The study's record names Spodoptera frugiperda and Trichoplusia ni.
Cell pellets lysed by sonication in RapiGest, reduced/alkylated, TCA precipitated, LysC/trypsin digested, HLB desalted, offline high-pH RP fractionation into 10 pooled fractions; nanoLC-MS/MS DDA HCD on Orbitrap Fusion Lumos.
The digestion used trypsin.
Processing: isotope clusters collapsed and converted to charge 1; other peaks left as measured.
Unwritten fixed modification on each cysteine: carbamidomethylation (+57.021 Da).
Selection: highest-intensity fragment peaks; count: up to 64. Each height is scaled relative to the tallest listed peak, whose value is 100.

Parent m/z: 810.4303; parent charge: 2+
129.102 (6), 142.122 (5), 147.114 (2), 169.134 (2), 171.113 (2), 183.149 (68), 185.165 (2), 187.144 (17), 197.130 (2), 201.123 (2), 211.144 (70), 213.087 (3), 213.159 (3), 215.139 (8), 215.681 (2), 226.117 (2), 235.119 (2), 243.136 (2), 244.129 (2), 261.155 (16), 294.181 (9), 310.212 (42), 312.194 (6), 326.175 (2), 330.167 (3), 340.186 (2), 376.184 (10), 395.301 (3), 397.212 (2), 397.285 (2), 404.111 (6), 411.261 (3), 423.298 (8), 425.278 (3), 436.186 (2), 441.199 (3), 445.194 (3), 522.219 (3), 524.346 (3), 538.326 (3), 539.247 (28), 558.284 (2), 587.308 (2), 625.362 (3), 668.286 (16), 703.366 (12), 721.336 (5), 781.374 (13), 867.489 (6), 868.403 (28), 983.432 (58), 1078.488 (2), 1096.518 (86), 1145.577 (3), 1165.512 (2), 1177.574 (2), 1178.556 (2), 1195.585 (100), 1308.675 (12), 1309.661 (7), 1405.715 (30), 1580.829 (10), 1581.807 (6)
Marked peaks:
147.114	y1 +K
261.155	y2 +N
376.184	y3 +D
539.247	y4 +Y
668.286	y5 +E
781.374	y6 +L
868.403	y7 +S
983.432	y8 +D
1096.518	y9 +I
1195.585	y10 +V
1308.675	y11 +I
1405.715	y12 +P
703.366	y12²⁺
215.139	b2 +IT
312.194	b3 +P
425.278	b4 +I
524.346	b5 +V
129.102	y1-H2O
244.129	y2-NH3
522.219	y4-NH3
1177.574	y10-H2O
1178.556	y10-NH3
197.130	b2-H2O
294.181	b3-H2O
187.144	a2
397.285	a4
183.149	int(PI-CO)
185.165	int(IV-CO)
201.123	int(SL)
211.144	int(PI)
213.159	int(IV)
243.136	int(LE)
310.212	int(PIV)
330.167	int(SLE)
411.261	int(TPIV)
423.298	int(PIVI)
445.194	int(DSLE)
538.326	int(PIVID)
625.362	int(PIVIDS)
Interpretation: ITPIVIDSLEYDNK, probability 99%
Modified residues: none | Formula: C73H118N16O25 | Intensity explained: 89% | From protein: MMS19 nucleotide excision repair protein (LOC113505769, A0A7E5WW46) | Location: 850-863 | Order not shown by the fragments: I1-T2